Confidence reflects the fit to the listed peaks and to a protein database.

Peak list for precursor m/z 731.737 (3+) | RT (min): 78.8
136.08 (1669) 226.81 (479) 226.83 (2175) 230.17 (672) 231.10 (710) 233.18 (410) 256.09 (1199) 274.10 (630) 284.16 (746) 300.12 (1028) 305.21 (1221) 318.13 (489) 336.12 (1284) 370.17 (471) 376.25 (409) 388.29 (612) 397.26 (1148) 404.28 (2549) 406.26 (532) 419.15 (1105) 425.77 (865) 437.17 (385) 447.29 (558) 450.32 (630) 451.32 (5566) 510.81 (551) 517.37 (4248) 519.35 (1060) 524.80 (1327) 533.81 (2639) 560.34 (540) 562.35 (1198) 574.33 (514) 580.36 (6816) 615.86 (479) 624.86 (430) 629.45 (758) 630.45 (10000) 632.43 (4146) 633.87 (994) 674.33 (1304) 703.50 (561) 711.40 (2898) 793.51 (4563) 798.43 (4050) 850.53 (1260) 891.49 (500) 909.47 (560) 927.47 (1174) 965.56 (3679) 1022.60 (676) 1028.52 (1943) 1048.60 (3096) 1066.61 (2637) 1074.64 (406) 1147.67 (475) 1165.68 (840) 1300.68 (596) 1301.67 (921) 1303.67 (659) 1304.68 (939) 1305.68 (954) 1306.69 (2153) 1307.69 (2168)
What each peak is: y1 +K[TMTpro] (451.32); y2 +E (580.36); y3 +M (711.40); y4 +S (798.43); y5 +E (927.47); y6 +T (1028.52); b1 +[TMTpro]-V (404.28); b2 +I (517.37); b3 +L (630.45); b4 +Y (793.51); b5 +G (850.53); b6 +D (965.56); b7 +T (1066.61); b8 +V (1165.68); y2-H2O (562.35); y5-H2O (909.47); b7-H2O (1048.60); b8-H2O (1147.67); TE internal (231.10); GDT-H2O internal (256.09); GDT internal (274.10); TES-H2O internal (300.12); TES internal (318.13); YGD internal (336.12); YGDT internal (437.17); imm(Y) (136.08); intact tag (305.21)
Top hit: [TMTpro]-VILYGDTVTESMEK[TMTpro]
P(correct): 99%
PTMs: a TMTpro tag on the N-terminus and a TMTpro tag on K14 | Theoretical neutral mass: 2192.1896 Da | Intensity explained: 65% | Bonds covered: 13 of 13 | Protein's organism: Bdellovibrio bacteriovorus | Order not fixed by the main ion series: none

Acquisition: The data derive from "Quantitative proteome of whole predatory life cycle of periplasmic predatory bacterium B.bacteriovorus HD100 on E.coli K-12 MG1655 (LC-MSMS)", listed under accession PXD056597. Species sampled: Bdellovibrio bacteriovorus HD100. The sample: strain: HD100 and K-12 MG1655; material: cell pellet; genotype: wild type; medium: Ca/HEPES buffer. Proteolytic enzyme: trypsin. Acquisition instrument: Orbitrap Fusion Lumos.